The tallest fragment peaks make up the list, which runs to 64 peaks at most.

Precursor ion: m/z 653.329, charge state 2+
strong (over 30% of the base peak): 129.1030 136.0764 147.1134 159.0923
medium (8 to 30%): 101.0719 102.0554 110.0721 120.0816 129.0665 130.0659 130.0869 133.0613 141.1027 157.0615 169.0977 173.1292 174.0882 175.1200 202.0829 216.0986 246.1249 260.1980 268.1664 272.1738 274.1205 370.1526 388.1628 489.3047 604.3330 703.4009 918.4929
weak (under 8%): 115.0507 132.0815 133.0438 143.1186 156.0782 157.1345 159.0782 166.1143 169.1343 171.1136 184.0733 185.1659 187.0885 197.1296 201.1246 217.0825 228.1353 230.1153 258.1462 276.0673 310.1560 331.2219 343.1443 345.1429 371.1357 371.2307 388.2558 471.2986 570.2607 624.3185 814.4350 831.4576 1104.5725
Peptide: NSWSQVDTQLK
Match confidence: 99%
Elemental formula: C56H88N16O20; Calculated mass: 1304.6361 Da; Share of listed intensity explained: 59%; From protein: LemA family protein (KsCSTR_42050, Q1PXH0); Location: 38-48; Species: Kuenenia stuttgartiensis; Observed mass: 1304.643 Da; Residues whose order the peaks leave open: N1-S2
Assignments:
101.0719	Q immonium
129.1030	y1-H2O+
130.0869	y1-NH3+
147.1134	y1+
159.0923	W immonium
174.0882	a2+
184.0733	b2-H2O+
202.0829	b2+
216.0986	internal-SQ
217.0825	internal-DT
228.1353	internal-QV
230.1153	internal-TQ
246.1249	internal-SW-CO
260.1980	y2+
274.1205	internal-SW
345.1429	internal-DTQ
370.1526	b3-H2O+
371.1357	b3-NH3+
371.2307	y3-NH3+
388.1628	b3+
388.2558	y3+
471.2986	y4-H2O+
489.3047	y4+
604.3330	y5+
703.4009	y6+
814.4350	y7-NH3+
831.4576	y7+
918.4929	y8+
1104.5725	y9+

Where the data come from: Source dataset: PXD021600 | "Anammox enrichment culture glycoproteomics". Species in the dataset: Candidatus Kuenenia stuttgartensis and Candidatus Brocadia sapporoensis. Conditions of this sample: material: enrichment culture biomass. The proteins were cleaved with trypsin. Instrument: Q Exactive; fragmentation: HCD.